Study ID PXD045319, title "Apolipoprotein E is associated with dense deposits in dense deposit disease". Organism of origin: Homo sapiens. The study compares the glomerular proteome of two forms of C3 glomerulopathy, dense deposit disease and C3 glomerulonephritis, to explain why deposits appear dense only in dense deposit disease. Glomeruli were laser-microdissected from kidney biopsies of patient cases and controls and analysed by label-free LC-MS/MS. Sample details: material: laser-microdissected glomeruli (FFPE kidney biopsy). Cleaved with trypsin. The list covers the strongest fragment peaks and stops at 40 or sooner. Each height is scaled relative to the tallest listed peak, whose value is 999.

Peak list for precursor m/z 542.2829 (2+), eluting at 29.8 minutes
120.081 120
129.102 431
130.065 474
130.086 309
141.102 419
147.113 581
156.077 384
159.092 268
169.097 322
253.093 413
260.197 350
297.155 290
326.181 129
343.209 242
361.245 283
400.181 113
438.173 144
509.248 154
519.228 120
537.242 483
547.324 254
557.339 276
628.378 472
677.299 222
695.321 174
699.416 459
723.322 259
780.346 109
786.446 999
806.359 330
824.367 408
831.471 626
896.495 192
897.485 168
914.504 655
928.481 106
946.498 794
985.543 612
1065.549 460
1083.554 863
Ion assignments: y1+ +K = 147.113 | y2+ +L = 260.197 | y3+ +T = 361.245 | y4+ +W = 547.324 | y7+ +GQV = 831.471 | y8+ +N(+0.98) = 946.498 | b2+ +HN(+0.98) = 253.093 | b4+ +GQ = 438.173 | b5+ +V = 537.242 | b6+ +W = 723.322 | b7+ +T = 824.367 | y1-H2O+ = 129.102 | y1-NH3+ = 130.086 | y5-H2O+ = 628.378 | y8-H2O+ = 928.481 | b5-H2O+ = 519.228 | b7-H2O+ = 806.359 | a5+ = 509.248 | a6+ = 695.321 | p+ = 1083.554 | internal N(+0.98)GQV = 400.181 | W immonium = 159.092
Assignment: HN(+0.98)GQVWTLK
Confidence in the match: 99%
Intensity explained: 55%
Bonds covered: 7 of 8
Protein's organism: Homo sapiens
Residues the ladder does not order: G3-Q4